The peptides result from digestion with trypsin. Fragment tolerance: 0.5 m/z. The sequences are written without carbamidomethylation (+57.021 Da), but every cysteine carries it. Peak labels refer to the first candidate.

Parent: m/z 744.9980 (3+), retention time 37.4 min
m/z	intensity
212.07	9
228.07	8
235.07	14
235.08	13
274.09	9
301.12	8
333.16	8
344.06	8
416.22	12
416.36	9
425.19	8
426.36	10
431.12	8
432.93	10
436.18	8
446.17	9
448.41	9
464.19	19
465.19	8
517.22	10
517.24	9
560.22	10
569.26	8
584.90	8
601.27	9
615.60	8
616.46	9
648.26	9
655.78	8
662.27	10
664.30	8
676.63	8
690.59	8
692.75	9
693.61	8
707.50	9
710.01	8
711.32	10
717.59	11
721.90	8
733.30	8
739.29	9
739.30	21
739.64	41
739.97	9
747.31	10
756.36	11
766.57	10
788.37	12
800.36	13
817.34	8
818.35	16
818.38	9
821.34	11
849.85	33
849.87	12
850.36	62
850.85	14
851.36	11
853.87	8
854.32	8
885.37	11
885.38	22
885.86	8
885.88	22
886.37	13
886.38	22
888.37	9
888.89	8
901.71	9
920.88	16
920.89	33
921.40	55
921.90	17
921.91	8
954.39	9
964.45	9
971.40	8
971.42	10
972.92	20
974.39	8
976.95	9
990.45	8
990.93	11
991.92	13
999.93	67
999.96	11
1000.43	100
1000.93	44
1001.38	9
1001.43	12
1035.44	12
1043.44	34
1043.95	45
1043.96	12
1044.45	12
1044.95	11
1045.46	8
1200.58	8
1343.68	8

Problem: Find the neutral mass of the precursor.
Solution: Neutral mass: 2231.972 Da; formula: (m/z − 1.00728) × 3.

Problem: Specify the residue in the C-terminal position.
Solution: Lysine, written K.

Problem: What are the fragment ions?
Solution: 1000.43 -> y16(2+), 850.36 -> y12(2+), 921.40 -> y14(2+), 1043.44 -> y17(2+), 885.38 -> y13(2+), 464.19 -> b5, 235.07 -> b2, 821.34 -> y11(2+), 517.22 -> b10(2+) or b6-18, 971.42 -> y15(2+), 739.97 -> y10(2+), 446.17 -> b5-18, 274.09 -> b3-18, 1200.58 -> y8, 333.16 -> y2, 465.19 -> b5+i, 436.18 -> a5

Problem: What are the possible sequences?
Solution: FSGTAAGYYDNRYWTM[Oxidation]WK [98%]

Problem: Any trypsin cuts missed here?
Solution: 1, C-terminal to R12.

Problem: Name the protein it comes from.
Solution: Ribulose bisphosphate carboxylase small subunit, chloroplastic (RBCS, P16881), residues 194 to 211.